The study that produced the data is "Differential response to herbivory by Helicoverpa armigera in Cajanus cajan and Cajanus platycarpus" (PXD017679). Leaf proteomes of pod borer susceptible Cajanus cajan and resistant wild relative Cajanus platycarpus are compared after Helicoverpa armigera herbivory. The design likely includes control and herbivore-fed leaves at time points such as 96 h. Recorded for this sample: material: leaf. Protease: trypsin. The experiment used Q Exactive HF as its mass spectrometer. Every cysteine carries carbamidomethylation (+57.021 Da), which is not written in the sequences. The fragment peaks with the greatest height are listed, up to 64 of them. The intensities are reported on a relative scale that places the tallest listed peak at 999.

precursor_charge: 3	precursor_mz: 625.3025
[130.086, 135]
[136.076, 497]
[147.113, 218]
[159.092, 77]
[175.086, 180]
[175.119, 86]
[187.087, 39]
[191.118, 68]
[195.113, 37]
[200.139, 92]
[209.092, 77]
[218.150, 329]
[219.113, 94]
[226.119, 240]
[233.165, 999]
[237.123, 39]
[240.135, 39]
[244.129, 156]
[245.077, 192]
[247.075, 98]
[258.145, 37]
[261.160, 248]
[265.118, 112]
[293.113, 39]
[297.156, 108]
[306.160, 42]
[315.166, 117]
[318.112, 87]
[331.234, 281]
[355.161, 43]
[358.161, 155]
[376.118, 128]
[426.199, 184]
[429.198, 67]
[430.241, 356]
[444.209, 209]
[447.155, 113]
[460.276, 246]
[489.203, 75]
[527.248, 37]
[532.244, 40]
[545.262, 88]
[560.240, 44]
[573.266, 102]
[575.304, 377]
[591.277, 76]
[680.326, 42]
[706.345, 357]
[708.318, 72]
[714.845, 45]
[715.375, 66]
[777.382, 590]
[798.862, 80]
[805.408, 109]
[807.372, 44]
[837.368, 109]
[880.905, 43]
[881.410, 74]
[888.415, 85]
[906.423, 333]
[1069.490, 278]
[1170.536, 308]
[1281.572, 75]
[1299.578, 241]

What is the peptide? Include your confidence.
LFADKETYEAMDELAK - 99%

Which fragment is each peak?
147.113 -> y1 | 218.150 -> y2 | 331.234 -> y3 | 460.276 -> y4 | 575.304 -> y5 | 706.345 -> y6 | 777.382 -> y7 | 906.423 -> y8 | 1069.490 -> y9 | 1170.536 -> y10 | 807.372 -> y14++ | 880.905 -> y15++ | 261.160 -> b2 | 805.408 -> b7 | 130.086 -> y1-NH3 | 200.139 -> y2-H2O | 888.415 -> y8-H2O | 798.862 -> y14-NH3++ | 1281.572 -> b11-H2O | 233.165 -> a2 | 191.118 -> int(FA-CO) | 219.113 -> int(FA) | 237.123 -> int(TY-CO) | 240.135 -> int(KE-H2O) | 244.129 -> int(DK) | 245.077 -> int(DE) | 247.075 -> int(MD) | 258.145 -> int(KE) | 265.118 -> int(TY) | 293.113 -> int(YE) | 315.166 -> int(ADK) | 318.112 -> int(AMD) | 358.161 -> int(DEL) | 376.118 -> int(MDE) | 429.198 -> int(DELA) | 444.209 -> int(ADKE) | 447.155 -> int(EAMD) | 489.203 -> int(MDEL) | 136.076 -> immonium Y | 881.410 -> y15++ M+1

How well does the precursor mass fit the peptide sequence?
Expected m/z 625.3011; deviation +2.2 ppm.

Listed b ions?
b2 and b7.

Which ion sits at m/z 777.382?
The signal at m/z 777.382 corresponds to y7, namely the last 7 residues (AMDELAK), charge 1+.